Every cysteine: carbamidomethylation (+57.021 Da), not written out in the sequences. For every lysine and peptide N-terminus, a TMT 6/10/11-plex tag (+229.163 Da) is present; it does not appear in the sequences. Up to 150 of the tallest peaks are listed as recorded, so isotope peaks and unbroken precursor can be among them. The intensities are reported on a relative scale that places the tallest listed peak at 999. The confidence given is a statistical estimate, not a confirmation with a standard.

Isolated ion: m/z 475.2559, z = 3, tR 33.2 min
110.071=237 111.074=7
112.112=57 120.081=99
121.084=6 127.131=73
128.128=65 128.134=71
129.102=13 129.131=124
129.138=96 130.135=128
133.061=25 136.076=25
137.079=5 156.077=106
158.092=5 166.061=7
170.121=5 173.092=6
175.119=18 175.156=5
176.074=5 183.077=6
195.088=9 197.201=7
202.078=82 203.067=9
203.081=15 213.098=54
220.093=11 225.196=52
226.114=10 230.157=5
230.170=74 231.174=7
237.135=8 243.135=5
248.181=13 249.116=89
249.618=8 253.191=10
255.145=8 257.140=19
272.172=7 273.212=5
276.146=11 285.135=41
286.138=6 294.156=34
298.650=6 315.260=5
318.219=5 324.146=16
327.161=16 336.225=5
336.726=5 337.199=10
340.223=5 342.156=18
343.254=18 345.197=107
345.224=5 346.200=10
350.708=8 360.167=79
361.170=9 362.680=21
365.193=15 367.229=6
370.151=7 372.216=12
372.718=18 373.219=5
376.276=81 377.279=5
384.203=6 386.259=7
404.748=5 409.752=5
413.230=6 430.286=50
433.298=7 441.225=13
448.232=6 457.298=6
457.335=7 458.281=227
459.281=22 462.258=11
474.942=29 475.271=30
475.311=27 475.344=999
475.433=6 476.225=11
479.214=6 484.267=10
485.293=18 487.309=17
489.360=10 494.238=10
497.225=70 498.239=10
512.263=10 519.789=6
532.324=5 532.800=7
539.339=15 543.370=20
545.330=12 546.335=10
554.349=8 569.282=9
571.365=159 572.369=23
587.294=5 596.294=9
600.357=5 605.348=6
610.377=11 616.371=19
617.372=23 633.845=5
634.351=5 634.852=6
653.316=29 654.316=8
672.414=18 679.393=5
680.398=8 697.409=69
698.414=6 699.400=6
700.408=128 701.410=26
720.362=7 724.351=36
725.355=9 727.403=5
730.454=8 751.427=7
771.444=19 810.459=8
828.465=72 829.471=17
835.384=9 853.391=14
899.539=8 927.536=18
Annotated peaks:
- 110.071: immonium H
- 111.074: immonium H M+1
- 120.081: immonium F
- 121.084: immonium F M+1
- 127.131: reporter
- 128.128: reporter
- 128.134: reporter
- 129.131: reporter
- 129.138: reporter
- 130.135: reporter
- 156.077: y1
- 195.088: y2-H2O
- 213.098: y2
- 230.170: cleaved tag
- 231.174: cleaved tag M+1
- 237.135: internal VH
- 243.135: internal LE
- 249.116: y4 2+
- 249.618: y4 2+ M+1
- 285.135: y8 3+
- 294.156: internal GVH
- 298.650: y5 2+
- 327.161: y6 2+
- 342.156: y3-H2O
- 345.197: b1
- 346.200: b1 M+1
- 360.167: y3
- 361.170: y3 M+1
- 362.680: y7 2+
- 365.193: internal AGVH
- 384.203: internal VHF
- 430.286: a2
- 441.225: internal GVHF
- 458.281: b2
- 459.281: b2 M+1
- 479.214: y4-H2O
- 497.225: y4
- 532.800: b8 2+
- 543.370: a3
- 571.365: b3
- 572.369: b3 M+1
- 596.294: y5
- 653.316: y6
- 654.316: y6 M+1
- 672.414: a4
- 700.408: b4
- 701.410: b4 M+1
- 724.351: y7
- 725.355: y7 M+1
- 771.444: b5
- 810.459: b6-H2O
- 828.465: b6
- 829.471: b6 M+1
- 835.384: y8-H2O
- 853.391: y8
- 899.539: a7
- 927.536: b7
Call: DLLEAGVHFGH (very high)
Modified residues: only the fixed ones | Formula: C62[13C]4H99N16[15N]O18 | Calculated mass: 1422.7459 Da | Cleavages seen: 10 of 10 | Measured neutral mass: 1422.746 Da

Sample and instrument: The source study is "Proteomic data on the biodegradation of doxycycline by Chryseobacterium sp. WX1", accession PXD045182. The sample was prepared from Chryseobacterium sp. P567. Cells lysed in 8 M urea/1% SDS with sonication, BCA quantified, reduced, alkylated, digested; peptides TMT-labelled, pooled, fractionated by high-pH C18 UPLC; fractions analysed on Orbitrap Exploris 480. Recorded for this sample: strain: WX1; material: cells; time: 24 h; medium: doxycycline degradation medium. Peptides were generated by digestion with trypsin. The peptide ions were fragmented by HCD; the mass spectrometer was Orbitrap Exploris 480.